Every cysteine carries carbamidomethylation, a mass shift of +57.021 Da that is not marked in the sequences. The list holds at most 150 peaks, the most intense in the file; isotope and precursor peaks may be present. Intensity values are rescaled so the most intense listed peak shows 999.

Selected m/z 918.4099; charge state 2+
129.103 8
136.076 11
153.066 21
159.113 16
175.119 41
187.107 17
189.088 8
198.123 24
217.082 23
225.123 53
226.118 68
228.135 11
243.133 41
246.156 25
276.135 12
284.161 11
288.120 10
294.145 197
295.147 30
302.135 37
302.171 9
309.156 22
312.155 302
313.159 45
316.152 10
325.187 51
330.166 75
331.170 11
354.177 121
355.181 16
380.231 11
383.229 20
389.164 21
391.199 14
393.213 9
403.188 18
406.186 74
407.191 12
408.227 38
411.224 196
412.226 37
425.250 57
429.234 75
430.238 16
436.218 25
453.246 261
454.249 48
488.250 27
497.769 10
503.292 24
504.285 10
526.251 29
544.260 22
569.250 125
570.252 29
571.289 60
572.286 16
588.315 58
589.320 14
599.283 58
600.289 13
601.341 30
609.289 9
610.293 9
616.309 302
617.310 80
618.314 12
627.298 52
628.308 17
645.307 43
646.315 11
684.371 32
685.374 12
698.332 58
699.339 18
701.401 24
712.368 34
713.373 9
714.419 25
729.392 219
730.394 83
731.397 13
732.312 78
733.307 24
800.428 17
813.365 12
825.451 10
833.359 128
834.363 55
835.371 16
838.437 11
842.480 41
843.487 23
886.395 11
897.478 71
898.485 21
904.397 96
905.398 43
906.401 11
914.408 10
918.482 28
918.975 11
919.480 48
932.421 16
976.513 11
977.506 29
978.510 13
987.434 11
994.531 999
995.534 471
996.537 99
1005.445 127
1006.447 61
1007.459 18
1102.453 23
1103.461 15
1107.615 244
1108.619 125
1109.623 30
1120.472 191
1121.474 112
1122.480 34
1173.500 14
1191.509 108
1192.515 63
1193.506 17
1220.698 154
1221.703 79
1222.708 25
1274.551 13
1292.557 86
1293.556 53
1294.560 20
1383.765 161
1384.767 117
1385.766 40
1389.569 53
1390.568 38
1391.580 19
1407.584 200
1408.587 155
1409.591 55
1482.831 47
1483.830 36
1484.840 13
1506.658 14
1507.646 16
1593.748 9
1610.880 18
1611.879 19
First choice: (+27.99)-ITSVDTADTATYYCAR
Estimated probability: 0.60
Competing matches: IT(+27.99)SVDTADTATYYCAR (0.25)
These differ only in where the modification sits.
Protein match: Immunoglobulin heavy variable V8-12 (Ighv8-12, A0A0G2JDE1); Residues: 103-118; Neutral mass: 1834.805 Da
Assigned peaks (first sequence): y1 at 175.119, y2 at 246.156, y3 at 406.186, y4 at 569.250, y5 at 732.312, y6 at 833.359, y7 at 904.397, y8 at 1005.445, y9 at 1120.472, y10 at 1191.509, y11 at 1292.557, y12 at 1407.584, y13 at 1506.658, b2 at 243.133, b3 at 330.166, b4 at 429.234, b5 at 544.260, b6 at 645.307, b9 at 932.421, y3-NH3 at 389.164, y7-H2O at 886.395, y8-H2O at 987.434, y9-H2O at 1102.453, y10-H2O at 1173.500, y11-H2O at 1274.551, y12-H2O at 1389.569, b2-H2O at 225.123, b3-H2O at 312.155, b4-H2O at 411.224, b5-H2O at 526.251, b6-H2O at 627.298, b7-H2O at 698.332, b8-H2O at 813.365, b9-H2O at 914.408, a3 at 302.171, a6 at 617.310, DTA internal at 288.120, SVD internal at 302.135, VDT internal at 316.152, Y immonium at 136.076, b3-H2O isotope at 313.159, b3 isotope at 331.170, y3 isotope at 407.191, b4-H2O isotope at 412.226, b4 isotope at 430.238, y4 isotope at 570.252, a6 isotope at 618.314, b6 isotope at 646.315, b7-H2O isotope at 699.339, y6 isotope at 834.363, y6 2nd isotope at 835.371, y7 isotope at 905.398, y7 2nd isotope at 906.401, y8 isotope at 1006.447, y8 2nd isotope at 1007.459, y9-H2O isotope at 1103.461, y9 isotope at 1121.474, y9 2nd isotope at 1122.480, y10 isotope at 1192.515, y11 isotope at 1293.556, y11 2nd isotope at 1294.560, y12-H2O isotope at 1390.568, y12-H2O 2nd isotope at 1391.580, y12 isotope at 1408.587, y12 2nd isotope at 1409.591

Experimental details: The sample was obtained from Mus musculus. Proteins were digested with trypsin. Run on Q Exactive HF, fragmented with HCD.